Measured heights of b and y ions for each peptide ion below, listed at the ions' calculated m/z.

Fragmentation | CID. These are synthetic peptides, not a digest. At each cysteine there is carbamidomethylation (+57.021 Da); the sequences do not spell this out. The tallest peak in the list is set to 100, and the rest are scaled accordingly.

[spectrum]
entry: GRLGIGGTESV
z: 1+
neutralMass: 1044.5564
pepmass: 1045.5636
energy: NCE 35
m/z;relative abundance;assignment
327.214;4;b3
334.161;1;y3
384.235;2;b4
435.209;2;y4
492.230;2;y5
497.319;8;b5
549.251;3;y6
554.341;6;b6
611.362;3;b7
662.336;3;y7
712.410;7;b8
719.357;5;y8
832.441;10;y9
841.453;100;b9
928.485;24;b10
988.542;4;y10

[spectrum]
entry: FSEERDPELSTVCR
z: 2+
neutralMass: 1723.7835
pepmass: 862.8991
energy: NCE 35
m/z;relative abundance;assignment
335.150;1;y2
364.150;1;b3
431.190;1;b7++
434.218;2;y3
481.242;1;y8++
493.193;1;b4
535.266;2;y4
552.254;1;b9++
595.770;1;b10++
616.806;17;y10++
622.298;5;y5
646.294;1;b11++
649.294;6;b5
681.328;36;y11++
735.382;15;y6
764.321;81;b6
775.843;1;b13++
789.365;1;y13++
864.424;1;y7
961.477;100;y8
990.416;11;b8
1076.504;8;y9
1103.500;3;b9
1190.532;1;b10
1232.605;1;y10
1291.580;1;b11
1390.649;3;b12
1490.690;1;y12
1550.679;2;b13
1577.722;1;y13

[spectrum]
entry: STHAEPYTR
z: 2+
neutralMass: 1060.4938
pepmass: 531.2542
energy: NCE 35
m/z;relative abundance;assignment
175.119;7;y1
189.087;1;b2
199.095;1;b4++
276.167;1;y2
312.143;2;b6++
326.146;7;b3
333.166;1;y5++
368.685;1;y6++
397.183;8;b4
437.214;100;y7++
439.230;2;y3
444.198;1;b8++
487.738;7;y8++
526.226;1;b5
536.283;12;y4
623.278;1;b6
665.325;18;y5
736.362;29;y6
786.342;1;b7
873.421;2;y7
887.389;7;b8
974.469;1;y8

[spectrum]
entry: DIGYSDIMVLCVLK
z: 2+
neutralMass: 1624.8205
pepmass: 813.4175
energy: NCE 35
m/z;relative abundance;assignment
229.118;1;b2
260.197;4;y2
286.140;8;b3
359.265;6;y3
449.203;12;b4
488.290;1;y8++
519.296;100;y4
536.235;11;b5
589.320;1;y10++
632.380;52;y5
651.262;7;b6
670.851;6;y11++
699.362;16;y12++
731.448;44;y6
764.346;39;b7
862.489;74;y7
895.387;22;b8
975.573;19;y8
994.455;38;b9
1090.600;32;y9
1107.539;67;b10
1177.632;88;y10
1267.570;9;b11
1340.695;7;y11
1366.638;9;b12
1397.717;25;y12
1479.722;22;b13

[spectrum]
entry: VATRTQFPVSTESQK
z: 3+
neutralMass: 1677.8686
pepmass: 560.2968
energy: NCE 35
m/z;relative abundance;assignment
171.113;2;b2
265.158;1;b5++
272.160;1;b3
275.171;1;y2
296.650;1;y5++
329.188;3;b6++
340.167;2;y6++
362.203;4;y3
389.701;1;y7++
402.722;26;b7++
428.262;2;b4
438.227;100;y8++
451.248;30;b8++
500.782;41;b9++
511.761;13;y9++
529.309;2;b5
544.298;7;b10++
592.294;9;y5
594.822;1;b11++
626.314;1;y11++
657.368;12;b6
659.344;3;b12++
679.326;57;y6
704.365;3;y12++
754.889;42;y13++
766.889;4;b14++
778.394;15;y7
790.407;14;y14++
804.436;54;b7
875.447;55;y8
901.489;1;b8
1000.557;3;b9
1022.515;2;y9
1087.589;1;b10
1404.712;1;b13

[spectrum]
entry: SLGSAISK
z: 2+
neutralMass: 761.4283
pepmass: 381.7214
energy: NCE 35
m/z;relative abundance;assignment
147.113;1;y1
201.123;32;b2
234.145;1;y2
253.153;1;y5++
258.145;1;b3
281.663;1;y6++
338.205;2;y7++
345.177;1;b4
347.229;1;y3
416.214;1;b5
418.266;1;y4
505.298;2;y5
529.298;15;b6
562.320;100;y6
616.330;1;b7
675.404;1;y7

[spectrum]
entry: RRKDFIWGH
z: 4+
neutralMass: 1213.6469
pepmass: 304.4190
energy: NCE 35
m/z;relative abundance;assignment
107.053;1;y2++
147.773;1;b3+++
156.077;28;y1
157.108;3;b2++
221.156;2;b3++
256.634;1;y4++
272.833;42;b6+++
278.669;18;b4++
313.210;18;b2
330.169;3;y5++
334.859;51;b7+++
352.204;18;b5++
353.866;2;b8+++
399.178;100;y3
408.746;29;b6++
441.304;1;b3
501.785;1;b7++
512.262;1;y4
530.296;1;b8++
556.331;1;b4
659.330;1;y5

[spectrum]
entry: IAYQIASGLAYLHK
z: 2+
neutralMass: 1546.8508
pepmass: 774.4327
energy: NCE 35
m/z;relative abundance;assignment
284.172;5;y2
348.192;3;b3
397.256;7;y3
401.235;1;y7++
476.250;22;b4
480.269;5;y9++
536.811;2;y10++
560.319;25;y4
589.334;14;b5
600.840;6;y11++
631.356;23;y5
660.372;11;b6
682.372;50;y12++
701.380;3;b13++
717.891;15;y13++
744.440;12;y6
747.404;8;b7
801.462;36;y7
804.425;7;b8
888.494;54;y8
917.509;12;b9
959.531;100;y9
988.546;15;b10
1072.615;46;y10
1151.609;9;b11
1200.674;11;y11
1264.694;8;b12
1363.737;4;y12
1401.753;13;b13
1434.774;1;y13

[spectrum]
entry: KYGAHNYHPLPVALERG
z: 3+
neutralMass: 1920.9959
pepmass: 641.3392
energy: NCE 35
m/z;relative abundance;assignment
181.095;1;y3++
210.616;1;b4++
232.140;1;y2
273.156;1;y5++
279.145;1;b5++
292.166;1;b2
322.690;1;y6++
336.167;1;b6++
349.187;1;b3
361.183;1;y3
371.216;11;y7++
417.698;1;b7++
420.224;1;b4
474.267;2;y4
476.285;6;y9++
486.228;25;b8++
544.814;3;y10++
545.304;11;y5
557.283;2;b5
591.296;54;b10++
626.346;2;y11++
644.373;1;y6
671.326;1;b6
683.367;2;y12++
689.357;1;b12++
724.875;3;b13++
741.425;100;y7
751.897;7;y13++
781.417;2;b14++
787.415;2;y14++
815.926;29;y15++
834.389;5;b7
845.939;4;b15++
854.509;4;y8
897.458;55;y16++
951.562;25;y9
971.448;20;b8
1068.501;1;b9
1088.621;1;y10
1181.585;2;b10
1251.684;1;y11
1365.727;1;y12

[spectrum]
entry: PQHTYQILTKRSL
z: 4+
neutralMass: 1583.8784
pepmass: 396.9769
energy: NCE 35
m/z;relative abundance;assignment
132.102;2;y1
168.448;4;y4+++
182.092;6;b3++
202.131;1;y5+++
219.134;3;y2
226.119;4;b2
232.616;5;b4++
239.825;1;y6+++
252.169;2;y4++
302.692;8;y5++
314.148;4;b5++
359.235;12;y6++
363.178;15;b3
374.561;7;y9+++
375.235;11;y3
378.177;15;b6++
404.224;1;b10+++
408.243;16;y10+++
415.777;14;y7++
434.719;8;b7++
453.930;6;y11+++
456.258;6;b11+++
464.225;7;b4
479.806;52;y8++
485.269;100;b12+++
491.261;72;b8++
496.616;3;y12+++
503.330;14;y4
541.785;1;b9++
561.338;35;y9++
604.378;27;y5
611.861;12;y10++
627.289;1;b5
680.391;1;y11++
683.883;1;b11++
717.462;4;y6
727.399;1;b12++
755.347;3;b6
830.546;1;y7
868.431;1;b7
958.604;1;y8